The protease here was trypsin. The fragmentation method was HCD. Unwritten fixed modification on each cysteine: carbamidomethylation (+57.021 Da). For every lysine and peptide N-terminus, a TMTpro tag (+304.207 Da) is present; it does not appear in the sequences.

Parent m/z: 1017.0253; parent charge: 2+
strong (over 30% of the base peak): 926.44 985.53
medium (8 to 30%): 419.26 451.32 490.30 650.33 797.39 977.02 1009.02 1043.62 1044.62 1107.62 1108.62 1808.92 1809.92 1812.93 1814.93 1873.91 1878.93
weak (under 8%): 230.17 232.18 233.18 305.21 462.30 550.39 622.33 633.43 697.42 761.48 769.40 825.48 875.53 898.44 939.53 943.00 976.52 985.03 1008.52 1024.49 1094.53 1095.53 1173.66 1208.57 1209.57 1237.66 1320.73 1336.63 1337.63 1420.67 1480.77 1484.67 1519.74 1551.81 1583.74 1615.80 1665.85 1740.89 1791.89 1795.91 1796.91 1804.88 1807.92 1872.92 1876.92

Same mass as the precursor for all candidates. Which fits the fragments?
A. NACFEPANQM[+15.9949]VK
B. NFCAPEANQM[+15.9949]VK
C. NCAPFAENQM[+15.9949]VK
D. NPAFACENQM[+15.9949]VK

Choose A, NACFEPANQM[+15.9949]VK. Matched ions (b and y): 14 for A, 10 for B, 10 for C and 10 for D.

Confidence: secure
Ions assigned:
- 451.32: y1
- 550.39: y2
- 697.42: y3
- 825.48: y4
- 939.53: y5
- 1107.62: y7
- 419.26: b1
- 490.30: b2
- 650.33: b3
- 797.39: b4
- 926.44: b5
- 1094.53: b7
- 1208.57: b8
- 1336.63: b9
- 633.43: y3-CH4SO
- 761.48: y4-CH4SO
- 875.53: y5-CH4SO
- 1043.62: y7-CH4SO
- 462.30: a2
- 622.33: a3
- 769.40: a4
- 898.44: a5
- 985.03: precursor-CH4SO 2+
- 1008.52: precursor-NH3 2+
- 305.21: whole tag
- 1044.62: y7-CH4SO M+1
- 1095.53: b7 M+1
- 1209.57: b8 M+1